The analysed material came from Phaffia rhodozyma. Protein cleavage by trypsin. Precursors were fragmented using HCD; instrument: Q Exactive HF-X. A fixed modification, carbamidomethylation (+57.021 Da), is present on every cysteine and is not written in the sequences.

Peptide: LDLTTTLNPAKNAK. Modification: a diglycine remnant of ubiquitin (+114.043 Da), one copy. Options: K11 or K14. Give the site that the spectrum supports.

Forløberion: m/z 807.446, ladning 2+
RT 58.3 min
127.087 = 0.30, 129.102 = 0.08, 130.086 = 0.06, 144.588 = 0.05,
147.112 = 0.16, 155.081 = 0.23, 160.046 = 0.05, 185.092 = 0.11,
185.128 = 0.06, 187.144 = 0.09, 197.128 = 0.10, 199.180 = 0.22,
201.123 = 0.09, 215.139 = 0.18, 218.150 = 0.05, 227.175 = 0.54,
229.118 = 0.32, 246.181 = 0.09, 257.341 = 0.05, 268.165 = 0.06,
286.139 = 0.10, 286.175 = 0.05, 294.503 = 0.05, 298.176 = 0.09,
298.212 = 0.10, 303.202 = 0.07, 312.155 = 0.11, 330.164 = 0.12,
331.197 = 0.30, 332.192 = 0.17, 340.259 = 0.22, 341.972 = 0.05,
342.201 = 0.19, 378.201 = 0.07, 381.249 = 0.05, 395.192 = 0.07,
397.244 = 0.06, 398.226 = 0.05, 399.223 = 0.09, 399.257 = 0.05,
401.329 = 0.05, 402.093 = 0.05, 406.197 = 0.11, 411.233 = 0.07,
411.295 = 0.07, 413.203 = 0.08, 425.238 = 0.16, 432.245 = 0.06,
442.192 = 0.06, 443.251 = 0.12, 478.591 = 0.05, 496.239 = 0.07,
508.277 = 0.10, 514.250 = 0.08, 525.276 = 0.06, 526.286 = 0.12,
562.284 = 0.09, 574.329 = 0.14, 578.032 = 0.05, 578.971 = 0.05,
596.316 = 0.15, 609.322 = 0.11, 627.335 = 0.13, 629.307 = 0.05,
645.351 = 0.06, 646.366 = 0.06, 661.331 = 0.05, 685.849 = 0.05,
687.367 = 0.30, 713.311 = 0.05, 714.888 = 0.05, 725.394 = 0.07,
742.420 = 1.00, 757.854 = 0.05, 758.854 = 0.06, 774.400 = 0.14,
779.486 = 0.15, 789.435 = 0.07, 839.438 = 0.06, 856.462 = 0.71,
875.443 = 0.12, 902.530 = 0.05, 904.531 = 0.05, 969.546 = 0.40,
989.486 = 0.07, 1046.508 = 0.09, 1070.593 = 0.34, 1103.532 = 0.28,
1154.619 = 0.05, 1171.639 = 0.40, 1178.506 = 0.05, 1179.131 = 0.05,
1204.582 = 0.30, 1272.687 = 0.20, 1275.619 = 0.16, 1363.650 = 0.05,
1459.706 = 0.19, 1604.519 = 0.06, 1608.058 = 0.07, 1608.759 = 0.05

The modified site is K11, giving LDLTTTLNPAK(+114.04)NAK. K11 fits y1 at 147.112 and y2 at 218.150; the alternative, K14, fails to.

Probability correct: 99%
Peak identities: 742.420 y6; 856.462 y7; 1171.639 y10; 969.546 y8; 1070.593 y9; 229.118 b2; 1272.687 y11; 342.201 b3; 332.192 y3; 425.238 b4-H2O; 147.112 y1; 596.316 int. PAK(+114.04)NA; 574.329 y4; 627.335 b6-H2O; 526.286 b5-H2O; 443.251 b4; 330.164 int. DLT; 312.155 int. DLT-H2O; 201.123 a2; 129.102 y1-H2O; 411.233 int. PAK(+114.04); 725.394 y6-NH3; 525.276 int. NPAK(+114.04); 839.438 y7-NH3; 130.086 y1-NH3; 645.351 b6; 1154.619 y10-NH3; 218.150 y2